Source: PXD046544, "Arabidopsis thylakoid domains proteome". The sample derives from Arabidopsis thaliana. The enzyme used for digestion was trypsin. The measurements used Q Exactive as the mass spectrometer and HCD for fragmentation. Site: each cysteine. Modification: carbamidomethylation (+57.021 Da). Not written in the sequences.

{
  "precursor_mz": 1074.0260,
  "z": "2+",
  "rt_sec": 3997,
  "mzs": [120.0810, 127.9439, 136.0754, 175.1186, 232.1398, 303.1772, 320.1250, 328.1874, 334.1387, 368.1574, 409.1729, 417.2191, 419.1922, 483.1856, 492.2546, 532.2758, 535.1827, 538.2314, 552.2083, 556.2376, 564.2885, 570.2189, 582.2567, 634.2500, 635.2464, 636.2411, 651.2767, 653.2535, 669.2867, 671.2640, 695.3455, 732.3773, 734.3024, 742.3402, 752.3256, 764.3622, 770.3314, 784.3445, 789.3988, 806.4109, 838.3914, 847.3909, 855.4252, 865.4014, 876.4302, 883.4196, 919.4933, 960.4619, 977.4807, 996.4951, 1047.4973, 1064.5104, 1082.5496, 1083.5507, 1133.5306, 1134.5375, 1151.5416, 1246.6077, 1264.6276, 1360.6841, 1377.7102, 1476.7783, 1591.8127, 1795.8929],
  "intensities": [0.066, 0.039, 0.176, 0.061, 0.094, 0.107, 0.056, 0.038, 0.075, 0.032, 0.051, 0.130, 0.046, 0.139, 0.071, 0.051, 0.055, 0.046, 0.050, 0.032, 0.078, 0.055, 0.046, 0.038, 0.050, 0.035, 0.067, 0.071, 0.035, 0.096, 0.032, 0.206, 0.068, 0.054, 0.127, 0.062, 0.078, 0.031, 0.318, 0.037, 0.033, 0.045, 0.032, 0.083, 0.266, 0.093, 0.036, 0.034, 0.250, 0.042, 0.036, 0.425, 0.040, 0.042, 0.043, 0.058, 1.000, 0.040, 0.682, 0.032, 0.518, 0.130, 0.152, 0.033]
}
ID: TSYGFDVLLSSTSGPAFNAGR (confident, 99%)
Mods: none; Precursor error: +2.0 ppm; Matched intensity: 85%; Cleavages seen: 17 of 20; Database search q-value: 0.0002; Order taken from the database: T1-Y3, P15-A16
Fragment matches: 120.0810 Imm-F, 136.0754 Imm-Y, 175.1186 y(1), 232.1398 y(2), 303.1772 y(3), 320.1250 internal-GFD, 328.1874 internal-DVL, 334.1387 b(3)-H2O, 368.1574 internal-YGF, 409.1729 b(4), 417.2191 y(4), 419.1922 internal-GFDV, 483.1856 internal-YGFD, 538.2314 b(5)-H2O, 556.2376 b(5), 564.2885 y(5), 653.2535 b(6)-H2O, 671.2640 b(6), 732.3773 y(7), 742.3402 a(7), 752.3256 b(7)-H2O, 770.3314 b(7), 789.3988 y(8), 855.4252 a(8), 865.4014 b(8)-H2O, 876.4302 y(9), 883.4196 b(8), 977.4807 y(10), 996.4951 b(9), 1064.5104 y(11), 1133.5306 y(12)-H2O, 1134.5375 y(12)-H2O isotope, 1151.5416 y(12), 1246.6077 y(13)-H2O, 1264.6276 y(13), 1360.6841 y(14)-NH3, 1377.7102 y(14), 1476.7783 y(15), 1591.8127 y(16), 1795.8929 y(18)